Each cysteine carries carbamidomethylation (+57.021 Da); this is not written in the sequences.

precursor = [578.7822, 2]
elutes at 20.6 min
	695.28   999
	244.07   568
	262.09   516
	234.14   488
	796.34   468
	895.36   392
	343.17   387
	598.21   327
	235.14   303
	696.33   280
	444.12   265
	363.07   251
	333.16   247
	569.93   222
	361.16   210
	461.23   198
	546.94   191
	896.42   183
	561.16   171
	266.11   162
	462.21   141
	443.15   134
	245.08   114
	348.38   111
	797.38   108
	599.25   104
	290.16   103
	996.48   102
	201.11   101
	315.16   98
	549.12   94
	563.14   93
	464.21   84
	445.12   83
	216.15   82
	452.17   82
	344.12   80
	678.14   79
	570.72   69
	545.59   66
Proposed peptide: CTVTPHQWK
Certainty: near certain, 99%
Molecular formula: C51H77N15O14S
Error: +0.3 ppm
Share of listed intensity explained: 76%
Cleavages seen: 6 of 8
Neutral mass: 1155.550 Da
Peak labels:
	695.28   999 y5
	244.07   568 b2-H2O
	262.09   516 b2
	234.14   488 a2
	796.34   468 y6
	895.36   392 y7
	343.17   387 b3-H2O
	598.21   327 y4
	235.14   303 unknown
	696.33   280 b6
	444.12   265 b4-H2O or y3-NH3
	363.07   251 unknown
	333.16   247 y2 or a3
	569.93   222 p-H2O++
	361.16   210 b3
	461.23   198 y3
	546.94   191 unknown
	896.42   183 y7 isotope
	561.16   171 unknown
	266.11   162 unknown
	462.21   141 b4
	443.15   134 y3-H2O
	245.08   114 unknown
	348.38   111 y5++
	797.38   108 y6 isotope
	599.25   104 y4 isotope
	290.16   103 unknown
	996.48   102 y8
	201.11   101 unknown
	315.16   98 y2-H2O
	549.12   94 unknown
	563.14   93 unknown
	464.21   84 unknown
	445.12   83 unknown
	216.15   82 unknown
	452.17   82 unknown
	344.12   80 unknown
	678.14   79 b6-H2O
	570.72   69 unknown
	545.59   66 unknown

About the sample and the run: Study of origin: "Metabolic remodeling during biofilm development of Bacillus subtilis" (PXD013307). Taxonomy: Bacillus subtilis subsp. subtilis NCIB 3610 = ATCC 6051 = DSM 10. Sample conditions: strain: NCIB 3610; material: pellicle biofilm cells; time: 32 h. Enzyme used for proteolysis: trypsin. Fragmentation method: HCD. Low-resolution MS/MS; allow 0.5 m/z on fragment masses.